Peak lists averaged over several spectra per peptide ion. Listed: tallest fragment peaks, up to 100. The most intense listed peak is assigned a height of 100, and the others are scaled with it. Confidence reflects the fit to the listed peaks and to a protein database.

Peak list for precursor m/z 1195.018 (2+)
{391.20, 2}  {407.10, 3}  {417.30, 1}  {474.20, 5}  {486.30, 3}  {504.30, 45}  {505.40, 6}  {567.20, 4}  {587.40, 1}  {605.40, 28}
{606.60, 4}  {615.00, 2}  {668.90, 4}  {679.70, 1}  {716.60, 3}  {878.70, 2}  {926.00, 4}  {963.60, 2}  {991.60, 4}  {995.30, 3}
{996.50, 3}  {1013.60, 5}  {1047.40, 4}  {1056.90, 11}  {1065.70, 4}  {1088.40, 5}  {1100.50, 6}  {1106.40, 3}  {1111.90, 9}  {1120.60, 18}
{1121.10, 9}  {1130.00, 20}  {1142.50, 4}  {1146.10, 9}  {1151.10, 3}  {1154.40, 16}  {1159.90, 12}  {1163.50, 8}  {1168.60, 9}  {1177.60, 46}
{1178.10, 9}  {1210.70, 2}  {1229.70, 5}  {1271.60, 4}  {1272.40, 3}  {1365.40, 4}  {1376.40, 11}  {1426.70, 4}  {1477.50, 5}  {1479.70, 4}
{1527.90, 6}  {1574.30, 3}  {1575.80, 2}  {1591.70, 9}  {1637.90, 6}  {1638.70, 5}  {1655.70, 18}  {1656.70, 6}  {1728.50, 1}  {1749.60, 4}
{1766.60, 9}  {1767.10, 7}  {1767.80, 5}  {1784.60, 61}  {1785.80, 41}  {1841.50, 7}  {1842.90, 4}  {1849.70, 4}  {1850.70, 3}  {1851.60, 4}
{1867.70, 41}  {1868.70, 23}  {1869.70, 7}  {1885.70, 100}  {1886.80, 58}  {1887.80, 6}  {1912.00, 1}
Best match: GTFTDFENTFEHTQETPM(+15.99)QL - very strong, 99%
PTMs: oxidation on M18 | Chemical formula: C104H149N25O38S | Theoretical neutral mass: 2388.0216 Da | Share of listed intensity explained: 55% | Protein match: Fatty acid synthase subunit beta (fas1, Q9UUG0) | Location: 1422-1441 | Protein's organism: Schizosaccharomyces pombe | Order taken from the database: G1-D5, F6-E7, T13-Q14, P17-L20
Fragment ions:
486.30,y4-H2O
504.30,y4
505.40,y4 iso1
605.40,y5
606.60,y5 iso1
963.60,y8
995.30,b9-H2O
996.50,b9-NH3
1100.50,y9
1120.60,b19-H2O 2+
1142.50,b10-H2O
1229.70,y10
1271.60,b11-H2O
1376.40,y11
1426.70,b12
1477.50,y12
1591.70,y13
1655.70,b14
1656.70,b14 iso1
1766.60,b15-H2O
1784.60,b15
1849.70,y15-H2O
1867.70,y15
1885.70,b16
1886.80,b16 iso1

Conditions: Organism of origin: Schizosaccharomyces pombe. Fragmentation = CID. The fragment scans are low resolution (about ±0.5 m/z).